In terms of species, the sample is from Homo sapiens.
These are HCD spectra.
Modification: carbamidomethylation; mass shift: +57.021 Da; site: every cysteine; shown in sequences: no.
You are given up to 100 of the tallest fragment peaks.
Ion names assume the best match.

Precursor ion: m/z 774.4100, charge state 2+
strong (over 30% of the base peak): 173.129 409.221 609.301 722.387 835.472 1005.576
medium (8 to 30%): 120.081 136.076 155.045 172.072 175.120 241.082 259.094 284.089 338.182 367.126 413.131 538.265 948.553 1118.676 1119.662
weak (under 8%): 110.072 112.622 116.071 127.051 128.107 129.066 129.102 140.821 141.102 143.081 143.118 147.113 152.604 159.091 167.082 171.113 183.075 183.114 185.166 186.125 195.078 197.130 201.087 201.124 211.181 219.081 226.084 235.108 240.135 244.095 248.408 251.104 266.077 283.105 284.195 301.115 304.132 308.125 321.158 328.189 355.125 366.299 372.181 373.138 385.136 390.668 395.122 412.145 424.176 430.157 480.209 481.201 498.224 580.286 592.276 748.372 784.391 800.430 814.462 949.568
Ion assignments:
mz,ion
175.120,y1
338.182,y2
409.221,y3
538.265,y4
609.301,y5
722.387,y6
835.472,y7
948.553,y8
1005.576,y9
172.072,b2
301.115,b3
430.157,b4
321.158,y2-NH3
592.276,y5-NH3
155.045,b2-NH3
283.105,b3-H2O
284.089,b3-NH3
412.145,b4-H2O
413.131,b4-NH3
143.118,internal IG-CO
171.113,internal IG
183.075,internal AE-H2O
201.087,internal AE
226.084,internal NE-H2O
235.108,internal AY
241.082,internal EE-H2O
244.095,internal NE
259.094,internal EE
355.125,internal NEE-H2O
372.181,internal EEI
373.138,internal NEE
136.076,imm(Y)
Best match: GNEEIGLLLAEAYR 99%
Modified residues: none | Mass error: +4.1 ppm | From protein: TBC1 domain family member 22B (TBC1D22B, Q9NU19) | Position in protein: 478-491 | Measured neutral mass: 1546.805 Da | Order taken from the database: G1-N2